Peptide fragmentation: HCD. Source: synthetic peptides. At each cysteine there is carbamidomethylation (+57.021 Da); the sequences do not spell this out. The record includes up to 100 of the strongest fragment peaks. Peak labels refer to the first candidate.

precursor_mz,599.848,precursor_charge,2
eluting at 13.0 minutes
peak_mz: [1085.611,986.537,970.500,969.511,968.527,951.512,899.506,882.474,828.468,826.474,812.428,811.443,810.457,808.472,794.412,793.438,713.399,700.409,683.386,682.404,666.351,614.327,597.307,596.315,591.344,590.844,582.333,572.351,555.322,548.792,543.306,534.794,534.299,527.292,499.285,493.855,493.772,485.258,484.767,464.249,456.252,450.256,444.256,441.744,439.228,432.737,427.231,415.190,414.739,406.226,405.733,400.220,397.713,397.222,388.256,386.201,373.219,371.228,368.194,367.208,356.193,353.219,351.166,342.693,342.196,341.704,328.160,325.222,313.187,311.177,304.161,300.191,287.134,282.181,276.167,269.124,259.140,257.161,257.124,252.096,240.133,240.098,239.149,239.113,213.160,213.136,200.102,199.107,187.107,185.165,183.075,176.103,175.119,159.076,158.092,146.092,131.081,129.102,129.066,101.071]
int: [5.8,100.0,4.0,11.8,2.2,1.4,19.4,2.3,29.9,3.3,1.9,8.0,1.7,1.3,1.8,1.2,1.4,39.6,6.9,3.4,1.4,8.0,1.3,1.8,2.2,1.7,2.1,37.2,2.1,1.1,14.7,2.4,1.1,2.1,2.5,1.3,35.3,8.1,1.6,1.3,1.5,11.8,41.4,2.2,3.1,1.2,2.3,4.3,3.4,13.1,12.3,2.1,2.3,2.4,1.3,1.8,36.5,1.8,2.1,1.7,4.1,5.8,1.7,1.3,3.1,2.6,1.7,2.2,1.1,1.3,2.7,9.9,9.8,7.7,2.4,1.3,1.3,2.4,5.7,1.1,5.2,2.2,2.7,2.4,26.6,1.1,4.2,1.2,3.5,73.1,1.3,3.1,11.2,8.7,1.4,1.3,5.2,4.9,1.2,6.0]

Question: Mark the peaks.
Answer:
ion	m/z
y1	175.119
y2	276.167
y3	373.219
y4	444.256
y5	572.351
y6	700.409
y7	828.468
y7++	414.739
y8	899.506
y8++	450.256
y9	986.537
y9++	493.772
y10	1085.611
y10++	543.306
b2	213.160
b3	300.191
b4	371.228
b5	499.285
b8	826.474
y1-NH3	158.092
y2-NH3	259.140
y3-NH3	356.193
y4-NH3	427.231
y5-NH3	555.322
y6-H2O	682.404
y6-NH3	683.386
y6-H2O++	341.704
y6-NH3++	342.196
y7-H2O	810.457
y7-NH3	811.443
y7-H2O++	405.733
y7-NH3++	406.226
y8-NH3	882.474
y8-NH3++	441.744
y9-H2O	968.527
y9-NH3	969.511
y9-H2O++	484.767
y9-NH3++	485.258
y10-H2O++	534.299
y10-NH3++	534.794
b3-H2O	282.181
b4-H2O	353.219
b8-H2O	808.472
a2	185.165
precursor-H2O++	590.844
int(SA-CO)	131.081
int(SA)	159.076
int(VS)	187.107
int(PT)	199.107
int(AQ)	200.102
int(QQ)	257.124
int(QK)	257.161
int(SAQ-H2O)	269.124
int(SAQ)	287.134
int(AQQ)	328.160
int(VSAQ)	386.201
int(SAQQ)	415.190
Imm-Q	101.071
precursor-H2O++ isotope	591.344

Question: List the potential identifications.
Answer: LVSAQQKAPTR
Estimated probability: 99%